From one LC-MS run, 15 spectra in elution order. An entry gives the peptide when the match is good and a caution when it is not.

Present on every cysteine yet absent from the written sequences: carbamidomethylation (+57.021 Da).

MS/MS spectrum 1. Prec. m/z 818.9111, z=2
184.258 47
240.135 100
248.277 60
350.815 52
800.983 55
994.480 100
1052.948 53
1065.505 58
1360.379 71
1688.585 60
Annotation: 994.480 -> y8; 1065.505 -> y9; 240.135 -> b2-H2O
Peptide: KEKDAAVQSQEFEK
Estimated confidence: 60%
Runners-up: none of these (prob. 40%)

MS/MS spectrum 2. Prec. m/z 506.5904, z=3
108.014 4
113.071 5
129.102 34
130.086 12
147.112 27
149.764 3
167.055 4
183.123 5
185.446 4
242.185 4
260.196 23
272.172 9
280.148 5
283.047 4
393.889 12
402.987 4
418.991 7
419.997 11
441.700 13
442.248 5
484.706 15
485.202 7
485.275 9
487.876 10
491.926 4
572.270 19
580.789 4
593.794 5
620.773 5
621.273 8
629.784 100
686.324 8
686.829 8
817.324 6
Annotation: 147.112 -> y1; 260.196 -> y2; 572.270 -> b10++; 629.784 -> b11++; 686.324 -> b12++; 129.102 -> y1-H2O; 130.086 -> y1-NH3; 242.185 -> y2-H2O; 620.773 -> b11-H2O++; 621.273 -> b11-NH3++; 686.829 -> b12++ M+1
Peptide: RAVDAERETDDLK
Estimated confidence: 90%
Elemental formula: C61H104N20O25; Precursor error: +0.8 ppm; Source protein: Ribonuclease R (rnr, A0ABM5M0Y5); Taxon: Bacillus atrophaeus; Stretches of unproven order: R1-D10

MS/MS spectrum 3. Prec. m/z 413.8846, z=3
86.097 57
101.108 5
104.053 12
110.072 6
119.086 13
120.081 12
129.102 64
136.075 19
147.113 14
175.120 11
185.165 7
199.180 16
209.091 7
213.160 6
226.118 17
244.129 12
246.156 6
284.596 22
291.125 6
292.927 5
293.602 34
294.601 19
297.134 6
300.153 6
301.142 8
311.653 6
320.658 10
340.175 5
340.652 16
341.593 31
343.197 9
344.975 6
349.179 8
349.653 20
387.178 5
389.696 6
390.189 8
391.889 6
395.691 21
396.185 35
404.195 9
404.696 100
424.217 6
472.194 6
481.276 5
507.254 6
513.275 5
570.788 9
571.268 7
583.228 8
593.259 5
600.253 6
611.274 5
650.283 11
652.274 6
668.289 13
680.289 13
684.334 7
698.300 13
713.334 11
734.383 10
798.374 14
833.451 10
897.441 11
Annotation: 147.113 -> y1; 424.217 -> y3; 684.334 -> y5; 798.374 -> y6; 897.441 -> y7; 513.275 -> y8++; 570.788 -> y9++; 343.197 -> b3; 129.102 -> y1-H2O; 507.254 -> y4-CH4SO; 734.383 -> y6-CH4SO; 833.451 -> y7-CH4SO; 481.276 -> y8-CH4SO++; 86.097 -> immonium L/I; 101.108 -> immonium K; 104.053 -> immonium M; 136.075 -> immonium Y
Peptide: VDKVNIM(+15.99)NYK
Estimated confidence: 99%
Elemental formula: C54H90N14O17S; Precursor error: -0.8 ppm; Source protein: Large ribosomal subunit protein uL23 (rplW, A0ABM5M3R8); Taxon: Bacillus atrophaeus; Stretches of unproven order: I6-M7, N8-Y9

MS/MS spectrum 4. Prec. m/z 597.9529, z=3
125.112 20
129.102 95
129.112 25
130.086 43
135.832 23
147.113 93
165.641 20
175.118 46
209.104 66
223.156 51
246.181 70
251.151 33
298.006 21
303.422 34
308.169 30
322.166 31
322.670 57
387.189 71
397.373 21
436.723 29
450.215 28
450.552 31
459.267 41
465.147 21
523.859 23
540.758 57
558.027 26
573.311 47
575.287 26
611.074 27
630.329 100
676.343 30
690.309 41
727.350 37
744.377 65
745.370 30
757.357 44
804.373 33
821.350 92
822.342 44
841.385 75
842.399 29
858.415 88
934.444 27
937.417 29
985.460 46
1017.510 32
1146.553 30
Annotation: 175.118 -> y1; 459.267 -> y4; 573.311 -> y5; 630.329 -> y6; 744.377 -> y7; 858.415 -> y8; 575.287 -> b5; 690.309 -> b6; 821.350 -> b7; 934.444 -> b8; 727.350 -> y7-NH3; 841.385 -> y8-NH3; 757.357 -> b7-CH4SO; 129.112 -> immonium R
Peptide: KGEM(+15.99)IDMINNGNGQVR
Estimated confidence: 99%
Elemental formula: C71H122N24O26S2; Precursor error: -1.9 ppm; Source protein: Large ribosomal subunit assembly factor BipA (bipA, A0ABM5LW21); Taxon: Bacillus atrophaeus; Stretches of unproven order: K1-I5, G13-V15

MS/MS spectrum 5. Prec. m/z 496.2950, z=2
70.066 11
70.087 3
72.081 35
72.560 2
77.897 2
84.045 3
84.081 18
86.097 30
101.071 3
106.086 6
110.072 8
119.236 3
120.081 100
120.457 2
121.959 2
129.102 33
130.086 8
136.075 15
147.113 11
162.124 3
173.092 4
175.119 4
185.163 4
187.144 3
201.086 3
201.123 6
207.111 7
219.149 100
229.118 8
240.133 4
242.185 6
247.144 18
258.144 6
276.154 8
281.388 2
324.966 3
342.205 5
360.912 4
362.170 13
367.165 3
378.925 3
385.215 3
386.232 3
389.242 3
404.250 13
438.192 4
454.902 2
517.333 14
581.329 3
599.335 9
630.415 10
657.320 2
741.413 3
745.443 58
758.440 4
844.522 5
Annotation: 147.113 -> y1; 276.154 -> y2; 404.250 -> y3; 517.333 -> y4; 630.415 -> y5; 745.443 -> y6; 247.144 -> b2; 362.170 -> b3; 129.102 -> y1-H2O; 130.086 -> y1-NH3; 258.144 -> y2-H2O; 219.149 -> a2; 201.123 -> int DI-CO; 229.118 -> int DI; 242.185 -> int IK; 72.081 -> immonium V; 84.045 -> immonium E-H2O; 84.081 -> immonium K-NH3; 86.097 -> immonium L/I; 120.081 -> immonium F
Peptide: FVDIIKEK
Estimated confidence: 99%
Elemental formula: C47H78N10O13; Precursor error: +0.5 ppm; Source protein: Adenylosuccinate lyase (BATR1942_00745, A0ABM5LTJ1); Taxon: Bacillus atrophaeus; Stretches of unproven order: F1-V2

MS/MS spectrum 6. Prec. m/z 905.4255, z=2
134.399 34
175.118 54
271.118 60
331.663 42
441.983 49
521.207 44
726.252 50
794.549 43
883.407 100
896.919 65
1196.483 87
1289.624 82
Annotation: 175.118 -> y1; 521.207 -> y4; 1196.483 -> y10; 1289.624 -> b11; 271.118 -> b2-NH3; 896.919 -> precursor-NH3++
Peptide: MRVNITLACTECGER
Estimated confidence: 60%
Runners-up: none of these (prob. 40%)

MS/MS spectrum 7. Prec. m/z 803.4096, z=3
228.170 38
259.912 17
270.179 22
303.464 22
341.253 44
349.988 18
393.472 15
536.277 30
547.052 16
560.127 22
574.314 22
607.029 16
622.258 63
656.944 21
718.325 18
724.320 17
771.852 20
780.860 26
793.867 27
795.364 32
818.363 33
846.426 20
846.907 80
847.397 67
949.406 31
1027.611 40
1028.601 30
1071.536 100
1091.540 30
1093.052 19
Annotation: 574.314 -> y5; 846.426 -> y8; 1071.536 -> y11; 536.277 -> y11++; 846.907 -> y18++; 228.170 -> b2; 341.253 -> b3
Peptide: VKIFIDPGHGGTDPGATGNGLQEK
Estimated confidence: 90%
Elemental formula: C105H166N30O35; Precursor error: -2.6 ppm; Source protein: N-acetylmuramoyl-L-alanine amidase (BATR1942_06515, A0ABM5LWM4); Taxon: Bacillus atrophaeus; Stretches of unproven order: V1-K2, F4-D6, P7-D13, P14-A16, T17-N19, G20-K24

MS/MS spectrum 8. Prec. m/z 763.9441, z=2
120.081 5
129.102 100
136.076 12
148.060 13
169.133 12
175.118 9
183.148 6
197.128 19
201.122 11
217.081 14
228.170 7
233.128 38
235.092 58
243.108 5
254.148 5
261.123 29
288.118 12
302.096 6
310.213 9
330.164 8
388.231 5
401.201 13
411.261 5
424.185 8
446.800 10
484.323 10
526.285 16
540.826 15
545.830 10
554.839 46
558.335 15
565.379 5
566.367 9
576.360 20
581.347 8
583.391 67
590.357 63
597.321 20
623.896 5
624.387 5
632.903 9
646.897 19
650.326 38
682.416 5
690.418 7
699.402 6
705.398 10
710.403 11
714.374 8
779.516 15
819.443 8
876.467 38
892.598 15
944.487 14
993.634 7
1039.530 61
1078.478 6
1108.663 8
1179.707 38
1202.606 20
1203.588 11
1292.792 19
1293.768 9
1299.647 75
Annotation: 148.060 -> y1; 235.092 -> y2; 944.487 -> y9; 484.323 -> b4; 583.391 -> b5; 779.516 -> b7; 892.598 -> b8; 446.800 -> b8++; 993.634 -> b9; 1108.663 -> b10; 554.839 -> b10++; 1179.707 -> b11; 590.357 -> b11++; 1292.792 -> b12; 646.897 -> b12++; 690.418 -> b13++; 217.081 -> y2-H2O; 330.164 -> y3-H2O; 401.201 -> y4-H2O; 565.379 -> b5-H2O; 566.367 -> b5-NH3; 545.830 -> b10-H2O++; 581.347 -> b11-H2O++; 169.133 -> int VP-CO; 197.128 -> int VP; 201.122 -> int IS; 288.118 -> int TDA; 310.213 -> int PVL; 411.261 -> int PVLT; 526.285 -> int PVLTD; 597.321 -> int PVLTDA
Peptide: KKQVVPVLTDAISE
Estimated confidence: 99%
Elemental formula: C68H119N17O22; Precursor error: +1.4 ppm; Source protein: Probable manganese-dependent inorganic pyrophosphatase (ppaC, A0ABM5M2X3); Taxon: Bacillus atrophaeus; Stretches of unproven order: K1-V4, P6-V7
Probably co-isolated: VKPYYGNFGINVR, charge 2, m/z 763.91; its peaks: 175.118 -> y1; 228.170 -> b2; 388.231 -> y3; 558.335 -> y5; 819.443 -> y7; 876.467 -> y8; 1039.530 -> y9; 1299.647 -> y11

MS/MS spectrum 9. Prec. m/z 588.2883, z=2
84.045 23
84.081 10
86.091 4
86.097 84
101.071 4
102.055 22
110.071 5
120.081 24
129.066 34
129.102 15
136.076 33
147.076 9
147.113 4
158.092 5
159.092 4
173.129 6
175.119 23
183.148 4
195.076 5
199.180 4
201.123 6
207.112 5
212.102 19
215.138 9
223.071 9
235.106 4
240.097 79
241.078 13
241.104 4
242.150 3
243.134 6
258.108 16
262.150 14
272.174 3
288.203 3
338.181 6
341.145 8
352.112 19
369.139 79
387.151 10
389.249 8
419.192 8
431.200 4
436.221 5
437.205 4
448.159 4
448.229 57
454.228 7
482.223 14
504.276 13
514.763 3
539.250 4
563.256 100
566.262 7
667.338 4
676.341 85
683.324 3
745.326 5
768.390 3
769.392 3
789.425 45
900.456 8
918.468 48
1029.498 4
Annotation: 175.119 -> y1; 262.150 -> y2; 448.229 -> y3; 563.256 -> y4; 676.341 -> y5; 789.425 -> y6; 918.468 -> y7; 258.108 -> b2; 387.151 -> b3; 158.092 -> y1-NH3; 431.200 -> y3-NH3; 900.456 -> y7-H2O; 1029.498 -> y8-NH3; 514.763 -> y8-H2O++; 240.097 -> b2-H2O; 369.139 -> b3-H2O; 482.223 -> b4-H2O; 102.055 -> a1; 215.138 -> int EL-CO; 243.134 -> int EL; 84.045 -> immonium E-H2O; 86.097 -> immonium L/I; 101.071 -> immonium Q; 159.092 -> immonium W
Peptide: EQELIDWSR
Estimated confidence: 99%
Elemental formula: C51H78N14O18; Precursor error: +0.2 ppm; Source protein: Methionyl-tRNA formyltransferase (fmt, A0ABM5LW81); Taxon: Bacillus atrophaeus; Stretches of unproven order: E1-Q2

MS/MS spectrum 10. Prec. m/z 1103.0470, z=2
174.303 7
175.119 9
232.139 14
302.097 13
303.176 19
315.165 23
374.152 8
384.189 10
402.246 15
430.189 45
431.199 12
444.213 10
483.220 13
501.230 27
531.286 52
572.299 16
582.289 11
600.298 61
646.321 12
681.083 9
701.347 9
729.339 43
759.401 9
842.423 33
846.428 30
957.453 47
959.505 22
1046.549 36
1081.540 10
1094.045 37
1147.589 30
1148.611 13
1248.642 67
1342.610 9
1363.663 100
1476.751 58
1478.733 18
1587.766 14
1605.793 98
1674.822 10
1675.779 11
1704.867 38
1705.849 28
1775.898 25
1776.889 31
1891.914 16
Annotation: 175.119 -> y1; 232.139 -> y2; 303.176 -> y3; 402.246 -> y4; 531.286 -> y5; 646.321 -> y6; 759.401 -> y7; 846.428 -> y8; 959.505 -> y9; 1046.549 -> y10; 1147.589 -> y11; 1248.642 -> y12; 1363.663 -> y13; 1476.751 -> y14; 1605.793 -> y15; 1704.867 -> y16; 1775.898 -> y17; 315.165 -> b3; 430.189 -> b4; 501.230 -> b5; 600.298 -> b6; 729.339 -> b7; 842.423 -> b8; 957.453 -> b9; 1674.822 -> b16; 1587.766 -> y15-H2O; 483.220 -> b5-H2O; 582.289 -> b6-H2O; 572.299 -> a6; 701.347 -> a7; 1094.045 -> precursor-H2O++; 302.097 -> int ADD; 1776.889 -> y17 M+1
Peptide: KADDAVEIDTTSLSIDEVAGR
Estimated confidence: 99%
Elemental formula: C91H153N25O38; Precursor error: -0.6 ppm; Source protein: Cytidylate kinase (cmk, A0ABM5LY80); Taxon: Bacillus atrophaeus; Stretches of unproven order: K1-D3

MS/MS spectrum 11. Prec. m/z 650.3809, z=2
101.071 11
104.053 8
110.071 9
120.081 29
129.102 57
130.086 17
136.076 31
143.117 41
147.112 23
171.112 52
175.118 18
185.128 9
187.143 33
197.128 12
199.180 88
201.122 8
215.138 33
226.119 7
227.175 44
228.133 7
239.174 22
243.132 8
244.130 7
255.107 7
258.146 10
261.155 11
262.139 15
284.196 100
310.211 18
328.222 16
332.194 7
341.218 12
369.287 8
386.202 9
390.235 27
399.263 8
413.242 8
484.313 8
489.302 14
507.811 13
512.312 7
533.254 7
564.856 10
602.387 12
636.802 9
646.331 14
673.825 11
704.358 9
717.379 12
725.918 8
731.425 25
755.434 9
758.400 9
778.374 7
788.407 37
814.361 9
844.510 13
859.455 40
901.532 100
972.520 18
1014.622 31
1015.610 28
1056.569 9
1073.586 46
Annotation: 147.112 -> y1; 533.254 -> y4; 646.331 -> y5; 717.379 -> y6; 788.407 -> y7; 859.455 -> y8; 972.520 -> y9; 1073.586 -> y10; 227.175 -> b2; 328.222 -> b3; 129.102 -> y1-H2O; 130.086 -> y1-NH3; 258.146 -> y2-NH3; 386.202 -> y3-H2O; 1056.569 -> y10-NH3; 310.211 -> b3-H2O; 199.180 -> a2; 101.071 -> immonium Q
Peptide: IITLAAALEEQK
Estimated confidence: 99%
Elemental formula: C58H102N14O19; Precursor error: +2.1 ppm; Source protein: serine-type D-Ala-D-Ala carboxypeptidase (BATR1942_05375, A0ABM5LW03); Taxon: Bacillus atrophaeus; Stretches of unproven order: E9-Q11
Probably co-isolated: GLLIGIELVKDK, charge 2, m/z 649.41; its peaks: 171.112 -> b2; 262.139 -> y2; 284.196 -> b3; 390.235 -> y3; 489.302 -> y4; 602.387 -> y5; 731.425 -> y6; 844.510 -> y7; 901.532 -> y8; 1014.622 -> y9

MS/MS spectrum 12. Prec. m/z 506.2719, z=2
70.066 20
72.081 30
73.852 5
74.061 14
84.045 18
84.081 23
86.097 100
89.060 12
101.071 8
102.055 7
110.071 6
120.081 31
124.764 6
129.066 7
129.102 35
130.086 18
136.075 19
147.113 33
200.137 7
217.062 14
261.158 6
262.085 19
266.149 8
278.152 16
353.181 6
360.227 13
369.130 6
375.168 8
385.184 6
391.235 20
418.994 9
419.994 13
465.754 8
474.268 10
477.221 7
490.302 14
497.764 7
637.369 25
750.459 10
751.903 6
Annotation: 147.113 -> y1; 278.152 -> y2; 391.235 -> y3; 490.302 -> y4; 637.369 -> y5; 750.459 -> y6; 262.085 -> b2; 375.168 -> b3; 129.102 -> y1-H2O; 130.086 -> y1-NH3; 474.268 -> precursor-CH4SO++; 497.764 -> precursor-NH3++; 261.158 -> int LF; 360.227 -> int LFV; 72.081 -> immonium V; 84.081 -> immonium K-NH3; 86.097 -> immonium L/I; 120.081 -> immonium F
Peptide: M(+15.99)NLFVLMK
Estimated confidence: 99%
Elemental formula: C46H78N10O11S2; Precursor error: -0.0 ppm; Source protein: Electron transfer flavoprotein subunit beta (BATR1942_12025, A0ABM5LZL8); Taxon: Bacillus atrophaeus; Stretches of unproven order: M1-N2

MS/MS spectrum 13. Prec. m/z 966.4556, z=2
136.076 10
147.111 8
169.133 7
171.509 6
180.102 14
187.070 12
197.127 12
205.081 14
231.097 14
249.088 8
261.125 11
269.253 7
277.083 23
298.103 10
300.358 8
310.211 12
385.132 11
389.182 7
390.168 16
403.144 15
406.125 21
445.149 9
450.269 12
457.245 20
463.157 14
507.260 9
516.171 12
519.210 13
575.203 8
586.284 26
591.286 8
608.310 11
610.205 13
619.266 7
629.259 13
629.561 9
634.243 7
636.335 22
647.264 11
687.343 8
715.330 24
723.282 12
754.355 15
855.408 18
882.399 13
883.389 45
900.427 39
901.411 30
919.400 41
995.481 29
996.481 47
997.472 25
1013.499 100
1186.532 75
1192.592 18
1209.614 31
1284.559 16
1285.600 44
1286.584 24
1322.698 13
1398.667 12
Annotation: 205.081 -> y2; 463.157 -> y4; 610.205 -> y5; 723.282 -> y6; 919.400 -> y8; 507.260 -> b4; 608.310 -> b5; 900.427 -> b7; 1013.499 -> b8; 1209.614 -> b10; 1322.698 -> b11; 187.070 -> y2-H2O; 445.149 -> y4-H2O; 591.286 -> b5-NH3; 754.355 -> b6-NH3; 882.399 -> b7-H2O; 883.389 -> b7-NH3; 995.481 -> b8-H2O; 996.481 -> b8-NH3; 1192.592 -> b10-NH3; 855.408 -> b14-H2O++; 169.133 -> int PV-CO; 197.127 -> int PV; 249.088 -> int M(+15.99)E-CO; 261.125 -> int LM(+15.99); 277.083 -> int M(+15.99)E; 310.211 -> int IPV; 390.168 -> int LM(+15.99)E; 406.125 -> int M(+15.99)EE; 457.245 -> int PVLM(+15.99); 519.210 -> int LM(+15.99)EE; 586.284 -> int PVLM(+15.99)E; 715.330 -> int PVLM(+15.99)EE; 136.076 -> immonium Y
Peptide: QLQHTYEIPVLM(+15.99)EEGE
Estimated confidence: 90%
Elemental formula: C84H130N20O30S; Precursor error: -0.8 ppm; Source protein: Oligopeptide ABC transporter ATP-binding protein (BATR1942_03365, A0ABM5LUV5); Taxon: Bacillus atrophaeus; Stretches of unproven order: Q1-H4, Y6-E7, P9-V10, G15-E16

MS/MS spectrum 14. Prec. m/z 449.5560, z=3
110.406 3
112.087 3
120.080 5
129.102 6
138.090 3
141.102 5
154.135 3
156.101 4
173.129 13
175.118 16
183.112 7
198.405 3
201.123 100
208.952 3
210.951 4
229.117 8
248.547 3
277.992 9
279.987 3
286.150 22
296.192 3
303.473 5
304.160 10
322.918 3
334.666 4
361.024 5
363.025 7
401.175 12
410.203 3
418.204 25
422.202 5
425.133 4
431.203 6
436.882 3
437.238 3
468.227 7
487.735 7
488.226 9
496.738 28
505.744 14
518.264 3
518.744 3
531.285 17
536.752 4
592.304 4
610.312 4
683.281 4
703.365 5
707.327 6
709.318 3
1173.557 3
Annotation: 175.118 -> y1; 304.160 -> y2; 418.204 -> y3; 410.203 -> y7++; 229.117 -> b2; 286.150 -> y2-H2O; 401.175 -> y3-NH3; 201.123 -> a2; 112.087 -> immonium R-NH3
Peptide: DIVEASKEGNER
Estimated confidence: 90%
Elemental formula: C54H91N17O23; Precursor error: -0.9 ppm; Source protein: Acetate kinase (ackA, A0ABN3ZCA5); Taxon: Bacillus atrophaeus; Stretches of unproven order: D1-I2, V3-A5, S6-G9

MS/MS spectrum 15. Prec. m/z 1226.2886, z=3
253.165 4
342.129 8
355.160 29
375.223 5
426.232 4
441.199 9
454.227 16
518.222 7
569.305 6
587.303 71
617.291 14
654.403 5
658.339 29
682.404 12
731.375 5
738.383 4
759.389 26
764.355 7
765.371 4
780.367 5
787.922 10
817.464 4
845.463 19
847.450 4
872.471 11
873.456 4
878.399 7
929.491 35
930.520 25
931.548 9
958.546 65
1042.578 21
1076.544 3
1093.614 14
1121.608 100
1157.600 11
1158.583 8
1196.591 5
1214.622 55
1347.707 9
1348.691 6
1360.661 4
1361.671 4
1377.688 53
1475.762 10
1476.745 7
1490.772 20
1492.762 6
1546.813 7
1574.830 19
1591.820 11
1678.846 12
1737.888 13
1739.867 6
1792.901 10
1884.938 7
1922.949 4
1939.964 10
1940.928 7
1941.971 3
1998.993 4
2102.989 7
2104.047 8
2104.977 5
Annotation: 375.223 -> y3; 587.303 -> y5; 658.339 -> y6; 759.389 -> y7; 872.471 -> y8; 929.491 -> y9; 1042.578 -> y10; 1157.600 -> y11; 1214.622 -> y12; 1377.688 -> y13; 1490.772 -> y14; 1591.820 -> y15; 1678.846 -> y16; 1792.901 -> y17; 1939.964 -> y18; 682.404 -> b6; 845.463 -> b7; 958.546 -> b8; 1121.608 -> b9; 1347.707 -> b11; 1475.762 -> b12; 738.383 -> b12++; 1574.830 -> b13; 787.922 -> b13++; 1737.888 -> b14; 1998.993 -> b16; 1360.661 -> y13-NH3; 1922.949 -> y18-NH3; 253.165 -> b2-NH3; 654.403 -> a6; 817.464 -> a7; 1093.614 -> a9; 342.129 -> int PDE; 355.160 -> int PEQ; 441.199 -> int PDEV; 454.227 -> int PEQV; 518.222 -> int YPEQ; 617.291 -> int PEQVY; 764.355 -> int PEQVYF; 1361.671 -> y13-NH3 M+1
Peptide: IRQGNIYIYPEQVYFNSTLYGDLGLTAPDEVK
Estimated confidence: 99%
Elemental formula: C169H254N40O52; Precursor error: -0.6 ppm; Source protein: Iron hydroxamate-binding lipoprotein (BATR1942_19455, A0ABM5M3R6); Taxon: Bacillus atrophaeus; Stretches of unproven order: I1-I6, P10-E11, P28-D29, E30-K32

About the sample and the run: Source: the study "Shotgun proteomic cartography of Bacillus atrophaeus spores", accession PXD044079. Sample source (organism): Bacillus atrophaeus ATCC 9372. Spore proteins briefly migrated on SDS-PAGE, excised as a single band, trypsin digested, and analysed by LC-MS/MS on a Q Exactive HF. The sample: strain: ATCC 9372; material: spores; extract: SDS-PAGE single band, trypsin digest. The sample was digested using trypsin. MS/MS acquired on Q Exactive HF.